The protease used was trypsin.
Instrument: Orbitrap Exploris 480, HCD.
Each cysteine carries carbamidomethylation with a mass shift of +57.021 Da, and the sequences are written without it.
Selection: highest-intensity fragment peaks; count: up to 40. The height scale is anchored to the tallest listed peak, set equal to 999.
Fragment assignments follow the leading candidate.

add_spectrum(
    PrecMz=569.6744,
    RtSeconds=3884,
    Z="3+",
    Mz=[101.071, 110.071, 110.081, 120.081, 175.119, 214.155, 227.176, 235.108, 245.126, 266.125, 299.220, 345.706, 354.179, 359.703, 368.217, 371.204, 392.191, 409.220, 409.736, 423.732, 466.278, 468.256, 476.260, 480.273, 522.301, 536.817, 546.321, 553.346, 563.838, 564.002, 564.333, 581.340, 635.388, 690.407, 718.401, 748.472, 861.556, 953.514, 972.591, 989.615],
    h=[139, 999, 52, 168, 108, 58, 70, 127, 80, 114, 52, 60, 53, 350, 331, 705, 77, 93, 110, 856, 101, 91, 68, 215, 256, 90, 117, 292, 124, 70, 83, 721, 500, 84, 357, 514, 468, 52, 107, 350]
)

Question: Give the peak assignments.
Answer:
- 101.07: Q immonium
- 110.07: H immonium
- 120.08: b2-NH3^2
- 175.12: y1
- 227.18: int(LI)
- 235.11: int(FS)
- 245.13: y2-NH3
- 266.13: int(HQ)
- 354.18: b3-NH3
- 359.70: b6^2
- 371.20: b3
- 392.19: y3-NH3
- 409.22: y3
- 423.73: b7^2
- 468.26: b4
- 476.26: int(PLHQ)
- 480.27: b8^2
- 522.30: y4
- 536.82: b9^2
- 553.35: a5
- 563.84: y9^2
- 564.00: prec-NH3^3
- 564.33: prec-NH3^3 M+1
- 581.34: b5
- 635.39: y5
- 690.41: a6
- 718.40: b6
- 748.47: y6
- 861.56: y7
- 972.59: y8-NH3
- 989.62: y8

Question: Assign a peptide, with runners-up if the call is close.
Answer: RVDPLHQLILLFSR
Estimated probability: 99%

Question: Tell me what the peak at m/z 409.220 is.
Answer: Peak at m/z 409.220, assigned y3: the last 3 residues (FSR), charge 1+.

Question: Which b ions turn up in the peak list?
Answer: b3, b4, b5, b6, b7, b8 and b9.

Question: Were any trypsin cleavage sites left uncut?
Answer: Yes, 1; the enzyme did not cut after R1.

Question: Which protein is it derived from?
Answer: Ryanodine receptor 2 (Ryr2, E9Q401), residues 3659 to 3672.